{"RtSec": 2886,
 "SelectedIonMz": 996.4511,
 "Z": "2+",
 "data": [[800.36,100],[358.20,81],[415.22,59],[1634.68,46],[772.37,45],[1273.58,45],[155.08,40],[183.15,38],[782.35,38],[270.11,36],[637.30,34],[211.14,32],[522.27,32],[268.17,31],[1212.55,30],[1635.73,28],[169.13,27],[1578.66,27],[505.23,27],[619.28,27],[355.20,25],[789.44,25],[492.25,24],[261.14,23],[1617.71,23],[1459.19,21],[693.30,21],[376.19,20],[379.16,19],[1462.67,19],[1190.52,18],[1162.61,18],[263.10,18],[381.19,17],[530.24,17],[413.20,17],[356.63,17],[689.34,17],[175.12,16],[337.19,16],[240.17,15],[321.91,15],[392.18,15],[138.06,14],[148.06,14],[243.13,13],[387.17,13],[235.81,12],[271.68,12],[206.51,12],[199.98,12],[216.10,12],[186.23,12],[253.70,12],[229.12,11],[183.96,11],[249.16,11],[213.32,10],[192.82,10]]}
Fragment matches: 148.06: y1+ +E | 261.14: y2+ +L | 358.20: y3+ +P | 415.22: y4+ +G | 530.24: y5+ +D | 522.27: b5+ | 637.30: b6+ +D | 800.36: b7+ +Y | 1212.55: b11+ | 1634.68: b15+ | 243.13: y2-H2O+ | 619.28: b6-H2O+ | 782.35: b7-H2O+ | 772.37: a7+ | 268.17: internal GPL | 270.11: internal DGP | 392.18: internal LDY
First choice: SPSHLDYPVSESYDGPLE 99%
Bonds covered: 9 of 17
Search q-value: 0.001

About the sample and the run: For digestion, trypsin was used. Precursors were fragmented using HCD.